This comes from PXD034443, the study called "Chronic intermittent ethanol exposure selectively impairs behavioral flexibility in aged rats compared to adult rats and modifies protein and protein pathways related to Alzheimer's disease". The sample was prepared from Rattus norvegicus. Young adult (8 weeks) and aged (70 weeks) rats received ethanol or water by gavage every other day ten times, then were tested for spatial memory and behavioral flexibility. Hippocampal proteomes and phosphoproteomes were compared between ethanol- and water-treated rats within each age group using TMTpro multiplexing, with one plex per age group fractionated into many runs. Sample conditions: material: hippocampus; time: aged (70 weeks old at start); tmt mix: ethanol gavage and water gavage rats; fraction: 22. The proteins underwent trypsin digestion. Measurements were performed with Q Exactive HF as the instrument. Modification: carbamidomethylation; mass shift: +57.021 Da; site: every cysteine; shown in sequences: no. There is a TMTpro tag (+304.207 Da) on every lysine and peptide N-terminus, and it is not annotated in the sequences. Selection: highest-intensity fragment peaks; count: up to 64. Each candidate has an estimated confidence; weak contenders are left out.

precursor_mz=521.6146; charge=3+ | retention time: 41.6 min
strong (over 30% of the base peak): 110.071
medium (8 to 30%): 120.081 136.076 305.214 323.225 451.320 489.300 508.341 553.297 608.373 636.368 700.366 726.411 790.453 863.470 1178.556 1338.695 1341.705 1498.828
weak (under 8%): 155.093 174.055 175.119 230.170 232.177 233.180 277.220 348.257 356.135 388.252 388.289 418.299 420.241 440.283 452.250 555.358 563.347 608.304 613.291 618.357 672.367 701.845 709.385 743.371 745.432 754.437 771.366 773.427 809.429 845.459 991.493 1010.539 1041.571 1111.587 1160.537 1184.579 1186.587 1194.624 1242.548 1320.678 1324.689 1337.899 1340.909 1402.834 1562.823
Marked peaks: 110.071 (immonium H) | 120.081 (immonium F) | 305.214 (intact tag) | 356.135 (internal HW[Dioxidation]) | 451.320 (y(1)) | 452.250 (b(1)) | 489.300 (b(2)-CH4SO) | 508.341 (y(2)) | 553.297 (b(2)) | 636.368 (b(3)-CH4SO) | 672.367 (a(3)) | 700.366 (b(3)) | 709.385 (y(3)-NH3) | 726.411 (y(3)) | 773.427 (b(4)-CH4SO) | 845.459 (y(4)-H2O) | 863.470 (y(4)) | 991.493 (b(5)-CH4SO) | 1010.539 (y(5)) | 1111.587 (y(6)) | 1562.823 (prec)
Best match: M[Oxidation]TFHW[Dioxidation]GK [90%]
Modifications: oxidation on M1 and dioxidation on W5
Elemental formula: C59[13C]14H109N13[15N]4O18S
Error: +0.7 ppm
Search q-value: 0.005
Organism: Rattus norvegicus
Residues the ladder does not order: none